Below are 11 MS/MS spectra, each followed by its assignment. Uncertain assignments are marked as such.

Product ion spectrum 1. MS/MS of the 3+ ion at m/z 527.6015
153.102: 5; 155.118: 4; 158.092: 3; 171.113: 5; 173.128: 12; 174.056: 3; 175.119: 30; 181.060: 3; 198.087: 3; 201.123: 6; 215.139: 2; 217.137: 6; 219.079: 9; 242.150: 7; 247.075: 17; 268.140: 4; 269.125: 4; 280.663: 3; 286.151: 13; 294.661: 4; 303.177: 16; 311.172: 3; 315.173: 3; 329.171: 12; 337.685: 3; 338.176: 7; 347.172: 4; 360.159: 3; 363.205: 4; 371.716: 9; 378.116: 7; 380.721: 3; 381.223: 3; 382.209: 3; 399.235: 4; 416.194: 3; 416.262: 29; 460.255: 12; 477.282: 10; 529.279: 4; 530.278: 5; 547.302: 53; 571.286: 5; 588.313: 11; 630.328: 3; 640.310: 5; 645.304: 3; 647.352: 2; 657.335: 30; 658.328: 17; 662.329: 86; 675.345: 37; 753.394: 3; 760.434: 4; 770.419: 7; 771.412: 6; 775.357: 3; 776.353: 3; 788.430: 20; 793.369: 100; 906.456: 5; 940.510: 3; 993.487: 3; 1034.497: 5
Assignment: KW(+31.99)IQSIMDMLQR
Estimated confidence: 90%
Lower-ranked matches: none found
Calculated monoisotopic mass: 1579.7851 Da
Precursor mass error: -1.5 ppm
Neutral mass: 1579.783 Da
Interpreted peaks: 158.092 y1-NH3 | 173.128 int(SI-CO) | 175.119 y1 | 201.123 int(SI) | 219.079 int(MD-CO) | 242.150 int(IQ) | 247.075 int(MD) | 286.151 y2-NH3 | 294.661 b4 2+ | 303.177 y2 | 329.171 b5-H2O 2+ | 338.176 b5 2+ | 347.172 b2 | 360.159 int(IMD) | 378.116 int(MDM) | 399.235 y3-NH3 | 416.262 y3 | 460.255 b3 | 530.278 y4-NH3 | 547.302 y4 | 571.286 b4-NH3 | 588.313 b4 | 645.304 y5-NH3 | 647.352 a5 | 657.335 b5-H2O | 662.329 y5 | 675.345 b5 | 760.434 a6 | 770.419 b6-H2O | 775.357 y6-H2O | 788.430 b6 | 793.369 y6 | 906.456 y7 | 993.487 y8 | 1034.497 b8

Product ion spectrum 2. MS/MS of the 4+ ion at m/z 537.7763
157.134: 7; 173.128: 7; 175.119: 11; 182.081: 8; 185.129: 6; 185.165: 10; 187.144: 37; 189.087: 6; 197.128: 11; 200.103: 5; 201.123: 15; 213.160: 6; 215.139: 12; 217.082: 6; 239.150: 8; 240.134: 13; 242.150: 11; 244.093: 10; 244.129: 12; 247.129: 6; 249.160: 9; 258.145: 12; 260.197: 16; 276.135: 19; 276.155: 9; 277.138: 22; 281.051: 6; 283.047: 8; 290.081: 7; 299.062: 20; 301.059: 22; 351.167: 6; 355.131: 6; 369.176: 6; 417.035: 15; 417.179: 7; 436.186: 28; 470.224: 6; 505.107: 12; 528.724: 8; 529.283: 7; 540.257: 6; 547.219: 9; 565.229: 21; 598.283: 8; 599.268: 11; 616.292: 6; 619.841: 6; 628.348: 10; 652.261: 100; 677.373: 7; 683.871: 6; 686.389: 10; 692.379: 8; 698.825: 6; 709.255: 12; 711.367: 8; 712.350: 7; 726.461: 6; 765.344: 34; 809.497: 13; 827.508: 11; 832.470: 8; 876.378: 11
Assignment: QKETELN(+0.98)KVIAQLSEC(+57.02)EK
Estimated confidence: 75%
Lower-ranked matches: QKETELNKVIAQ(+0.98)LSEC(+57.02)EK, probability 5%
The fragments leave the site open.
Neutral mass: 2147.076 Da
Interpreted peaks (best match): 157.134 int(IA-CO) | 173.128 int(LS-CO) | 185.129 int(IA) | 185.165 int(VI-CO) | 189.087 int(SE-CO) | 200.103 int(AQ) | 201.123 int(LS) | 213.160 int(VI) | 217.082 int(SE) | 239.150 b2-H2O | 240.134 b2-NH3 | 242.150 int(QL) | 244.129 b4 2+ | 258.145 y2-H2O | 276.155 y2 | 290.081 int(EC(+57.02)) | 369.176 b3-NH3 | 436.186 y3 | 470.224 b4-NH3 | 547.219 y4-H2O | 565.229 y4 | 598.283 b5-H2O | 599.268 b5-NH3 | 616.292 b5 | 619.841 b11-NH3 2+ | 628.348 b11 2+ | 652.261 y5 | 683.871 b12-NH3 2+ | 692.379 b12 2+ | 711.367 b6-H2O | 712.350 b6-NH3 | 765.344 y6 | 876.378 y7-NH3

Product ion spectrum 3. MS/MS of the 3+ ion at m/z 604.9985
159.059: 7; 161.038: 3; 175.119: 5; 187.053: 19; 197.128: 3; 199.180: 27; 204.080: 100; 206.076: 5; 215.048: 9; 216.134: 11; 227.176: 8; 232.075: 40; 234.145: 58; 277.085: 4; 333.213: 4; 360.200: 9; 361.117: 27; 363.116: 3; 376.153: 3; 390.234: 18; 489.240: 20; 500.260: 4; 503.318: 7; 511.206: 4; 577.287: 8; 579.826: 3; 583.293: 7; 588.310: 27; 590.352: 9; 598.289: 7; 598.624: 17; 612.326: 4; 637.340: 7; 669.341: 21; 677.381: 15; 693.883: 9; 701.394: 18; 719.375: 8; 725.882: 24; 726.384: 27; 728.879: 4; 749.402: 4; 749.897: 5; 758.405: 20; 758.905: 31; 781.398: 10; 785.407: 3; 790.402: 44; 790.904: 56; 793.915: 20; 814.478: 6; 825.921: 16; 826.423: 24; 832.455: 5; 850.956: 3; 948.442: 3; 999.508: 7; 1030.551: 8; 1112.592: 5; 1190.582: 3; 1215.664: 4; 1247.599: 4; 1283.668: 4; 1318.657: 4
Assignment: LLNQEK(+57.02)SELLVEQGR
Estimated confidence: 60%
Lower-ranked matches: LLNQE(+57.02)KSELLVEQGR, probability 10%
The fragments leave the site open.
Neutral mass: 1811.974 Da
Interpreted peaks (best match): 175.119 y1 | 199.180 a2 | 227.176 b2 | 360.200 y3 | 489.240 y4 | 500.260 b8 2+ | 588.310 y5 | 701.394 y6 | 785.407 y13-NH3 2+ | 793.915 y13 2+ | 814.478 y7 | 999.508 b8 | 1030.551 y9 | 1112.592 b9 | 1215.664 y10

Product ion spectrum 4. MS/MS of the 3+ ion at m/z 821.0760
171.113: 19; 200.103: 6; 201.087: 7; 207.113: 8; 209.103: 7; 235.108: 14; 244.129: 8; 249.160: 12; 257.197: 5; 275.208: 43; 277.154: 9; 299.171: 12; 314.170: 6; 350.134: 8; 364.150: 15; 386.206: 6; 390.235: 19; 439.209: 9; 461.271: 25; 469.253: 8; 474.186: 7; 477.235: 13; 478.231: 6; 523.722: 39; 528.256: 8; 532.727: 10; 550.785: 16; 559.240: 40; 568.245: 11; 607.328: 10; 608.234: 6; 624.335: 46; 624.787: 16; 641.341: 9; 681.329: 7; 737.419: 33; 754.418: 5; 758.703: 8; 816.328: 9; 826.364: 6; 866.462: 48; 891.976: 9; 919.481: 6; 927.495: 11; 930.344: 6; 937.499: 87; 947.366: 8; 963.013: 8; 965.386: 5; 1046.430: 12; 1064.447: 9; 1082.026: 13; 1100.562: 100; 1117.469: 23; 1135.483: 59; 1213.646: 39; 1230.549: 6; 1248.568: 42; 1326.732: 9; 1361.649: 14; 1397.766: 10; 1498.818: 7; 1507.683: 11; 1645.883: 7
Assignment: VAQSC(+47.98)AAHFTALLYAEIYADKK
Estimated confidence: 90%
Lower-ranked matches: none found
Calculated monoisotopic mass: 2460.1995 Da
Precursor mass error: +2.7 ppm
Neutral mass: 2460.206 Da
Interpreted peaks: 171.113 b2 | 200.103 int(AQ) | 201.087 int(AE) | 207.113 int(YA-CO) | 209.103 int(AH) | 235.108 int(YA) | 244.129 int(DK) | 249.160 int(LY-CO) | 257.197 y2-H2O | 275.208 y2 | 277.154 int(LY) | 299.171 b3 | 314.170 int(AEI) | 350.134 int(YAD) | 364.150 int(YAE) | 386.206 b4 | 390.235 y3 | 461.271 y4 | 469.253 y8 2+ | 477.235 int(LYAE) | 478.231 int(YADK) | 523.722 b10-H2O 2+ | 532.727 b10 2+ | 550.785 y9 2+ | 559.240 b11-H2O 2+ | 568.245 b11 2+ | 607.328 y10 2+ | 608.234 b6 | 624.335 y5 | 624.787 b12 2+ | 681.329 b13 2+ | 737.419 y6 | 816.328 b8 | 866.462 y7 | 891.976 y15 2+ | 919.481 y8-H2O | 927.495 y16 2+ | 937.499 y8 | 963.013 y17 2+ | 1046.430 b10-H2O | 1064.447 b10 | 1082.026 y19 2+ | 1100.562 y9 | 1117.469 b11-H2O | 1135.483 b11 | 1213.646 y10 | 1230.549 b12-H2O | 1248.568 b12 | 1326.732 y11 | 1361.649 b13 | 1397.766 y12 | 1498.818 y13 | 1507.683 b14-NH3 | 1645.883 y14

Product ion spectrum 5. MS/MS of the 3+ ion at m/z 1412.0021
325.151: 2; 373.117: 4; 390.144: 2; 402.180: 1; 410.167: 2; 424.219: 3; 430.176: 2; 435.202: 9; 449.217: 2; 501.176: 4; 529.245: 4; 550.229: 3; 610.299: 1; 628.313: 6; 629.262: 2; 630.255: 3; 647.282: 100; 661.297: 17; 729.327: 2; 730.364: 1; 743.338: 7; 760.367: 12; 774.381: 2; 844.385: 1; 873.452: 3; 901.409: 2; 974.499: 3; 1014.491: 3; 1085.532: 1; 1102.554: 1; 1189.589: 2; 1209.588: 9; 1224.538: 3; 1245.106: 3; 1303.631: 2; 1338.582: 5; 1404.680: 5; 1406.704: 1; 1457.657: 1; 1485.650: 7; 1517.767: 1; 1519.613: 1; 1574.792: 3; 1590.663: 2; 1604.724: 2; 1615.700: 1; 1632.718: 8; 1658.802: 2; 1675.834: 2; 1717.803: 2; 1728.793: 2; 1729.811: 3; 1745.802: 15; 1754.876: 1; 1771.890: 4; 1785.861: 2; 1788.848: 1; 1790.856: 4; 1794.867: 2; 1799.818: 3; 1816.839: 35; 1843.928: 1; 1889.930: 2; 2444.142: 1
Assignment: LITEENEEEHNFFLAPGTC(+71.04)VVDTGITNSQTLIPDC(+57.02)QK
Estimated confidence: 70%
Lower-ranked matches: none found
Neutral mass: 4232.984 Da
Interpreted peaks: 373.117 int(PDC(+57.02)) | 430.176 int(PGTC(+71.04)) | 435.202 y3 | 501.176 int(PDC(+57.02)Q) | 529.245 int(PGTC(+71.04)V) | 550.229 y4 | 628.313 int(PGTC(+71.04)VV) | 630.255 y5-NH3 | 647.282 y5 | 760.367 y6 | 873.452 y7 | 974.499 y8 | 1085.532 y9-NH3 | 1102.554 y9 | 1189.589 y10 | 1209.588 y22 2+ | 1224.538 b10 | 1245.106 y23 2+ | 1303.631 y11 | 1338.582 b11 | 1404.680 y12 | 1457.657 a12 | 1485.650 b12 | 1517.767 y13 | 1574.792 y14 | 1604.724 a13 | 1615.700 b13-NH3 | 1632.718 b13 | 1658.802 y15-NH3 | 1675.834 y15 | 1717.803 a14 | 1745.802 b14 | 1785.861 b32-NH3 2+ | 1788.848 a15 | 1790.856 y16 | 1799.818 b15-NH3 | 1816.839 b15 | 1889.930 y17 | 2444.142 b21

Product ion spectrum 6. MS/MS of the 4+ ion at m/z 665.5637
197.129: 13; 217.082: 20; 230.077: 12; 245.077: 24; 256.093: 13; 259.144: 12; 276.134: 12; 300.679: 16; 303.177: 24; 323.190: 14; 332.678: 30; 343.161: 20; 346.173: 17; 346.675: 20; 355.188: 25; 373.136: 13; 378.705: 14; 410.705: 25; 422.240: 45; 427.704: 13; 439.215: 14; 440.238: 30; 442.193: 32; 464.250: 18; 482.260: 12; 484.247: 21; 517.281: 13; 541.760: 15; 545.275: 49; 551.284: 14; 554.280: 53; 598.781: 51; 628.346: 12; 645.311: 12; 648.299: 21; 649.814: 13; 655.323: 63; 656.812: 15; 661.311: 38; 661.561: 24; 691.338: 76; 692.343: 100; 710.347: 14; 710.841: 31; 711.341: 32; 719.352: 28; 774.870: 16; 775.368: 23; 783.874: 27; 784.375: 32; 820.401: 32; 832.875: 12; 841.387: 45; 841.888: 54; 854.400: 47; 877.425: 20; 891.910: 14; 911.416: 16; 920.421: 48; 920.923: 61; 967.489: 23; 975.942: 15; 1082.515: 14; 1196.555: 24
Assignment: MEK(+57.02)VFQGTDEQLNDLYHNHQR
Estimated confidence: 35%
Lower-ranked matches: (+57.02)-MEKVFQGTDEQLNDLYHNHQR, probability 20%; M(+57.02)EKVFQGTDEQLNDLYHNHQR, probability 15%; ME(+57.02)KVFQGTDEQLNDLYHNHQR, probability 5%
The fragments leave the site open.
Neutral mass: 2658.226 Da
Interpreted peaks (best match): 217.082 int(TD) | 230.077 int(ND) | 245.077 int(DE) | 276.134 int(FQ) | 303.177 y2 | 343.161 int(LND) | 346.173 y5 2+ | 346.675 b5 2+ | 373.136 int(DEQ) | 410.705 b6 2+ | 427.704 y6 2+ | 439.215 b7 2+ | 440.238 y3 | 484.247 y7 2+ | 517.281 a4 | 541.760 y8 2+ | 545.275 b4 | 554.280 y4 | 598.781 y9 2+ | 655.323 y10 2+ | 661.311 precursor-NH3 4+ | 661.561 precursor-NH3 4+ 13C | 691.338 y5 | 692.343 b5 | 710.347 y11-H2O 2+ | 710.841 y11-NH3 2+ | 711.341 y11-NH3 2+ 13C | 719.352 y11 2+ | 774.870 y12-H2O 2+ | 775.368 y12-H2O 2+ 13C | 783.874 y12 2+ | 784.375 y12 2+ 13C | 820.401 b6 | 832.875 y13-NH3 2+ | 841.387 y13 2+ | 841.888 y13 2+ 13C | 854.400 y6 | 877.425 b7 | 891.910 y14 2+ | 911.416 y15-H2O 2+ | 920.421 y15 2+ | 920.923 y15 2+ 13C | 967.489 y7 | 975.942 b16-H2O 2+ | 1082.515 y8 | 1196.555 y9

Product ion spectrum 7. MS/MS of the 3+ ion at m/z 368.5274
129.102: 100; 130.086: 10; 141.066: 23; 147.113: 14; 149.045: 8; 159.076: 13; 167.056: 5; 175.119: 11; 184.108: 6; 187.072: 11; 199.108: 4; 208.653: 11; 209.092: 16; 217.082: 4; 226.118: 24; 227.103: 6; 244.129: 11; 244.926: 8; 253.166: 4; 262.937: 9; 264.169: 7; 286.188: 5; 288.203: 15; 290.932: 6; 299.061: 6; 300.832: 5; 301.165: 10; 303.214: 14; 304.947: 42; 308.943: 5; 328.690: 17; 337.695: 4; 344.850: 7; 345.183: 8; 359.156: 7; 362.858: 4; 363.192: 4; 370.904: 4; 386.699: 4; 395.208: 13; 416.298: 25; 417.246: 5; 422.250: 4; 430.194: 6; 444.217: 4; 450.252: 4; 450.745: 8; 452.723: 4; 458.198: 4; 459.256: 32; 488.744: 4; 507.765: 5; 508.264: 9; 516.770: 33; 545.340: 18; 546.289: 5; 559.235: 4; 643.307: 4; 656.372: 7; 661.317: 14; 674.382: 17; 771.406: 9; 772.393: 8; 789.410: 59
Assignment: ADKDEQ(+0.98)IRK
Estimated confidence: 99%
Lower-ranked matches: none found
Calculated monoisotopic mass: 1102.5619 Da
Precursor mass error: -1.3 ppm
Neutral mass: 1102.560 Da
Interpreted peaks: 129.102 y1-H2O | 130.086 y1-NH3 | 147.113 y1 | 159.076 a2 | 187.072 b2 | 208.653 y3 2+ | 244.129 int(DK) | 286.188 y2-NH3 | 303.214 y2 | 328.690 y5-H2O 2+ | 337.695 y5 2+ | 344.850 y8 3+ | 345.183 y8 3+ 13C | 359.156 int(DKD) | 386.699 y6-NH3 2+ | 395.208 y6 2+ | 416.298 y3 | 430.194 b4 | 450.252 y7-H2O 2+ | 450.745 y7-NH3 2+ | 459.256 y7 2+ | 507.765 y8-H2O 2+ | 516.770 y8 2+ | 545.340 y4 | 559.235 b5 | 656.372 y5-H2O | 674.382 y5 | 771.406 y6-H2O | 789.410 y6

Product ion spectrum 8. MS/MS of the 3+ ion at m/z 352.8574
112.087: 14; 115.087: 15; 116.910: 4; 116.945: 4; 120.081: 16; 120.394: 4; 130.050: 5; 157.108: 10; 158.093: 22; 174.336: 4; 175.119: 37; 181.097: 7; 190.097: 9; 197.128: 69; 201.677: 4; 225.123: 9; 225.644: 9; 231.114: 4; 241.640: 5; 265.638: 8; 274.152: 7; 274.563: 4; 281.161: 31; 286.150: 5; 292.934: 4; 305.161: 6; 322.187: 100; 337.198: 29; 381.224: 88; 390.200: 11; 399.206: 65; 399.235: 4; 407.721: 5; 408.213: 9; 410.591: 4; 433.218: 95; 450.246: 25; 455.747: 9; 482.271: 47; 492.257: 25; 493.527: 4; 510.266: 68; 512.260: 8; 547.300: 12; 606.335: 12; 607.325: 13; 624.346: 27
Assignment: ELRE(-18.01)PQFR
Estimated confidence: 90%
Lower-ranked matches: none found
Calculated monoisotopic mass: 1055.5512 Da
Precursor mass error: -0.8 ppm
Neutral mass: 1055.550 Da
Interpreted peaks: 112.087 R-NH3 immonium | 120.081 F immonium | 157.108 y1-H2O | 158.093 y1-NH3 | 175.119 y1 | 225.123 b2-H2O | 265.638 y4-NH3 2+ | 274.152 y4 2+ | 305.161 y2-NH3 | 322.187 y2 | 381.224 b3-H2O | 399.206 y6-NH3 2+ | 399.235 b3 | 407.721 y6 2+ | 433.218 y3-NH3 | 450.246 y3 | 455.747 y7-NH3 2+ | 482.271 a4 | 492.257 b4-H2O | 510.266 b4 | 547.300 y4 | 607.325 b5

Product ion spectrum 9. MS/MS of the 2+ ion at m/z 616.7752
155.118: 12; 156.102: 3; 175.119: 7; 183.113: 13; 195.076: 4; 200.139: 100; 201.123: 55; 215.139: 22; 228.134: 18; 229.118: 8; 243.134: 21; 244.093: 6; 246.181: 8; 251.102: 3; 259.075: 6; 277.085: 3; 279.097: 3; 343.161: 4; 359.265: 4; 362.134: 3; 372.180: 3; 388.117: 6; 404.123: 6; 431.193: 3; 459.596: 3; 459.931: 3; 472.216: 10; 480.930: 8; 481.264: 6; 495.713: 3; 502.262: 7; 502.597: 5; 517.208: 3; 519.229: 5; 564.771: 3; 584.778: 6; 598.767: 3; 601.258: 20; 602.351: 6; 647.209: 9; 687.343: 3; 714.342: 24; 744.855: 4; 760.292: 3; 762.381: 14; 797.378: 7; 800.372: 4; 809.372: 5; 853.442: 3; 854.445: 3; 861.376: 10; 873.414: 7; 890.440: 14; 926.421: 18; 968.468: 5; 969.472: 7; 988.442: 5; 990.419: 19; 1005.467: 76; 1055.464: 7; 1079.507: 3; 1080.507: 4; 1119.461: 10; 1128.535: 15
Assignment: IEEM(+15.99)LEN(-17.03)AER
Estimated confidence: 70%
Lower-ranked matches: none found
Neutral mass: 1231.536 Da
Interpreted peaks: 175.119 y1 | 215.139 a2 | 243.134 b2 | 372.180 b3 | 431.193 y7 2+ | 472.216 y4 | 495.713 y8 2+ | 584.778 precursor-CH4SO 2+ | 601.258 y5 | 714.342 y6 | 797.378 y7-CH4SO | 861.376 y7 | 926.421 y8-CH4SO | 990.419 y8 | 1055.464 y9-CH4SO | 1119.461 y9

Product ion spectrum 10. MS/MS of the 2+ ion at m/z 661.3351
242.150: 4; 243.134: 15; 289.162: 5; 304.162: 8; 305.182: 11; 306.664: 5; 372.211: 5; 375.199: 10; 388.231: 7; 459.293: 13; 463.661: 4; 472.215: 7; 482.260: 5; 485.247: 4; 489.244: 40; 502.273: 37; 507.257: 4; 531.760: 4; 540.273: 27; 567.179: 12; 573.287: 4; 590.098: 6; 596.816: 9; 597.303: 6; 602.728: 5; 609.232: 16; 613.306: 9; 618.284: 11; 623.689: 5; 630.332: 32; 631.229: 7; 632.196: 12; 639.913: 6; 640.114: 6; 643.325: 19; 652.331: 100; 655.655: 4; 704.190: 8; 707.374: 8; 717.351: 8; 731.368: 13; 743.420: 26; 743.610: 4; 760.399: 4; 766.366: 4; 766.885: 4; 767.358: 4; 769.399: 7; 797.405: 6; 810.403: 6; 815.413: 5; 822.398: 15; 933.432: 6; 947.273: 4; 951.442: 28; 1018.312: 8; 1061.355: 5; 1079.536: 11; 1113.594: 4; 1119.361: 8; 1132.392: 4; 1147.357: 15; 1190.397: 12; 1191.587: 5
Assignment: ELKEDSLW(+15.99)SAK
Estimated confidence: 90%
Lower-ranked matches: none found
Calculated monoisotopic mass: 1320.6561 Da
Precursor mass error: -0.4 ppm
Neutral mass: 1320.656 Da
Interpreted peaks: 243.134 b2 | 305.182 y3 | 482.260 b4-H2O | 489.244 y4-H2O | 507.257 y4 | 531.760 y9-NH3 2+ | 540.273 y9 2+ | 596.816 y10 2+ | 652.331 precursor-H2O 2+ | 707.374 y6 | 797.405 b7-H2O | 815.413 b7 | 822.398 y7 | 933.432 y8-H2O | 951.442 y8 | 1079.536 y9

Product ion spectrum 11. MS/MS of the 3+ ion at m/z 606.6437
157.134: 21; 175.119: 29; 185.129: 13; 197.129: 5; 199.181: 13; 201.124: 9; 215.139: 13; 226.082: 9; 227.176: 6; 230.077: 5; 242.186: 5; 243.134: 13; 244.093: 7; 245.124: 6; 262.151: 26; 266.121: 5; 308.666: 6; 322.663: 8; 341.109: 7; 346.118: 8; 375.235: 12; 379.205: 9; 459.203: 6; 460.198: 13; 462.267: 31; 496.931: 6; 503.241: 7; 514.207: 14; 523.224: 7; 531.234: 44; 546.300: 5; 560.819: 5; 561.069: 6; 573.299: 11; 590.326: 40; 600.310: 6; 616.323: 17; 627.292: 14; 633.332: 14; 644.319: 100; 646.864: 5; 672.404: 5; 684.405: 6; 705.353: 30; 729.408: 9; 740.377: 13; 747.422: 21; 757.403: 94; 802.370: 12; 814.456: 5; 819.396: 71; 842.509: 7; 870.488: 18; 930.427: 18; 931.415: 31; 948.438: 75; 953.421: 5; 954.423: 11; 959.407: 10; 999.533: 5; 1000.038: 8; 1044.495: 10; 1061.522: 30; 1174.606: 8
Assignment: (+57.02)-KNC(+57.02)AILIENDQSISR
Estimated confidence: 60%
Lower-ranked matches: K(+57.02)NC(+57.02)AILIENDQSISR, probability 15%
The fragments leave the site open.
Neutral mass: 1816.909 Da
Interpreted peaks (best match): 157.134 int(AI-CO) | 175.119 y1 | 185.129 int(AI) | 199.181 int(IL-CO) | 201.124 int(SI) | 215.139 int(IE-CO) | 226.082 int(EN-H2O) | 227.176 int(IL) | 230.077 int(ND) | 243.134 int(IE) | 244.093 int(EN) | 245.124 y2-NH3 | 262.151 y2 | 266.121 b4 2+ | 322.663 b5 2+ | 346.118 int(NC(+57.02)A) | 375.235 y3 | 379.205 b6 2+ | 459.203 int(NC(+57.02)AI) | 460.198 b3 | 462.267 y4 | 503.241 a4 | 514.207 b4-NH3 | 531.234 b4 | 573.299 y5-NH3 | 590.326 y5 | 616.323 a5 | 627.292 b5-NH3 | 644.319 b5 | 705.353 y6 | 729.408 a6 | 740.377 b6-NH3 | 757.403 b6 | 802.370 y7-NH3 | 819.396 y7 | 870.488 b7 | 930.427 y8-H2O | 931.415 y8-NH3 | 948.438 y8 | 999.533 b8 | 1044.495 y9-NH3 | 1061.522 y9 | 1174.606 y10

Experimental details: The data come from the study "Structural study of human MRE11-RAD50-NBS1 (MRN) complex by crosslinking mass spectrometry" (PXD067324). Species: Homo sapiens. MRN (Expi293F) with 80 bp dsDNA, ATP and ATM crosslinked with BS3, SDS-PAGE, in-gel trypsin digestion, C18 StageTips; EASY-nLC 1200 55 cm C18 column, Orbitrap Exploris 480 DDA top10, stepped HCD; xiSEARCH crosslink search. Digestion of the proteins employed trypsin. Note that the instrument was Orbitrap Exploris 480. Note that fragments of known charge are reported as if singly charged.